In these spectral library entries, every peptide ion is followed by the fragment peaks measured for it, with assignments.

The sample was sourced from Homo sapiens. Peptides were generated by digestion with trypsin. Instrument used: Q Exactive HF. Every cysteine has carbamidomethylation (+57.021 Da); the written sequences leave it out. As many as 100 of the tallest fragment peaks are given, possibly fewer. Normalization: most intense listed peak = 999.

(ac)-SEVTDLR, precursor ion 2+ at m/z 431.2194
110.071 (int. 145)
112.087 (int. 35) immonium R-NH3
115.086 (int. 27)
116.071 (int. 27)
120.081 (int. 85)
126.055 (int. 29)
127.087 (int. 17)
128.107 (int. 15)
129.066 (int. 51)
129.102 (int. 88)
130.051 (int. 28) b1+
130.065 (int. 39)
130.086 (int. 42)
136.076 (int. 113)
141.103 (int. 15)
144.066 (int. 83)
147.076 (int. 20)
147.113 (int. 59)
155.081 (int. 23)
156.114 (int. 25)
157.108 (int. 15) y1-H2O+
157.134 (int. 19)
158.092 (int. 63) y1-NH3+
166.061 (int. 26)
167.082 (int. 36)
168.065 (int. 15)
169.134 (int. 20)
173.128 (int. 28) int. VT-CO
175.087 (int. 15)
175.119 (int. 269) y1+
183.113 (int. 51) int. VT-H2O
185.092 (int. 94)
185.128 (int. 14)
186.076 (int. 19)
195.075 (int. 28)
197.129 (int. 20)
201.123 (int. 117) int. VT
207.112 (int. 18)
211.107 (int. 14)
212.103 (int. 24)
213.087 (int. 294)
214.069 (int. 26)
214.640 (int. 13)
215.139 (int. 15)
217.082 (int. 16) int. TD
223.156 (int. 13)
229.121 (int. 21)
231.098 (int. 486) a2+
234.124 (int. 16)
241.082 (int. 161) b2-H2O+
241.128 (int. 27)
246.125 (int. 13)
251.151 (int. 37)
257.093 (int. 27)
258.154 (int. 18)
259.092 (int. 283) b2+
271.176 (int. 73) y2-NH3+
272.176 (int. 13)
285.142 (int. 23)
288.203 (int. 999) y2+
298.139 (int. 14) int. VTD-H2O
312.156 (int. 13)
316.150 (int. 27) int. VTD
322.188 (int. 28)
330.165 (int. 16) a3+
333.689 (int. 21)
334.191 (int. 29)
348.201 (int. 41)
359.238 (int. 13)
374.685 (int. 17)
386.206 (int. 25) y3-NH3+
388.127 (int. 15)
390.232 (int. 30)
403.231 (int. 77) y3+
414.680 (int. 27)
421.257 (int. 15)
454.751 (int. 18)
481.776 (int. 16)
487.252 (int. 21) y4-NH3+
500.282 (int. 16)
501.309 (int. 18)
504.278 (int. 318) y4+
510.279 (int. 33)
517.308 (int. 17)
536.283 (int. 18)
558.336 (int. 77)
559.329 (int. 18)
578.303 (int. 14)
585.336 (int. 24) y5-H2O+
586.322 (int. 16) y5-NH3+
603.346 (int. 512) y5+
631.299 (int. 17)
649.344 (int. 19)
651.307 (int. 28)
695.395 (int. 39)
714.373 (int. 31) y6-H2O+
732.389 (int. 82) y6+
748.370 (int. 18)
815.382 (int. 26)
865.499 (int. 13)
Certainty: 85%

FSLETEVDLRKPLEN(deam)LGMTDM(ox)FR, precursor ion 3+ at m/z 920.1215
110.071 (int. 131)
120.080 (int. 975) immonium F
129.102 (int. 231)
130.086 (int. 73)
136.075 (int. 234)
147.112 (int. 152)
162.091 (int. 73)
173.128 (int. 255)
175.118 (int. 280) y1+
183.148 (int. 126)
201.122 (int. 274)
207.112 (int. 406) a2+
213.086 (int. 77)
215.139 (int. 137)
217.098 (int. 168) b2-H2O+
231.097 (int. 84)
235.106 (int. 471) b2+
243.132 (int. 216)
330.179 (int. 513) b3-H2O+
348.191 (int. 88) b3+
388.098 (int. 97)
405.221 (int. 183)
449.239 (int. 81) a4+
469.222 (int. 192) y3+
477.230 (int. 113) b4+
501.176 (int. 157)
542.251 (int. 89)
572.213 (int. 212)
573.228 (int. 73)
643.250 (int. 179)
644.264 (int. 81)
685.301 (int. 73) y5+
687.324 (int. 76)
761.389 (int. 103)
798.407 (int. 73)
804.405 (int. 86)
809.353 (int. 242)
820.764 (int. 97)
842.091 (int. 224) y21+++
849.769 (int. 81)
865.095 (int. 86)
871.102 (int. 125) y22+++
873.350 (int. 320) y7+
875.379 (int. 88)
886.974 (int. 309) b15++
887.475 (int. 475) b15++ 13C
887.965 (int. 255)
898.787 (int. 172) p-CH4SO+++
910.958 (int. 93) y15-NH3++
911.448 (int. 98)
914.111 (int. 100) p-H2O+++
922.444 (int. 93) y8-CH4SO+
944.479 (int. 142)
944.981 (int. 220) y16-CH4SO++
976.482 (int. 98)
976.987 (int. 355) y16++
984.380 (int. 97)
986.446 (int. 106) y8+
994.024 (int. 94)
994.523 (int. 258) y17-CH4SO++
1026.024 (int. 165)
1026.521 (int. 353) y17++
1036.483 (int. 152)
1050.534 (int. 85)
1058.556 (int. 124)
1059.044 (int. 316) y18-CH4SO++
1059.529 (int. 189)
1083.443 (int. 120) y9-H2O+
1090.559 (int. 132)
1091.041 (int. 349) y18++
1100.517 (int. 158)
1101.060 (int. 97)
1101.497 (int. 120)
1109.082 (int. 237)
1109.571 (int. 731) y19-CH4SO++
1110.059 (int. 460)
1132.558 (int. 137) y19-H2O++
1133.545 (int. 89)
1141.079 (int. 244)
1141.566 (int. 999) y19++
1165.086 (int. 165)
1165.563 (int. 179)
1173.597 (int. 148) b10-NH3+
1174.088 (int. 541) y20-CH4SO++
1196.577 (int. 88)
1197.068 (int. 140) y20-H2O++
1205.590 (int. 118)
1206.091 (int. 559) y20++
1230.119 (int. 75)
1230.628 (int. 322) y21-CH4SO++
1231.605 (int. 77)
1262.625 (int. 320) y21++
1273.637 (int. 76)
1274.143 (int. 173) y22-CH4SO++
1274.623 (int. 127)
1306.145 (int. 204) y22++
1306.630 (int. 151)
1319.699 (int. 77)
1376.677 (int. 92)
1388.654 (int. 100)
Certainty: 85%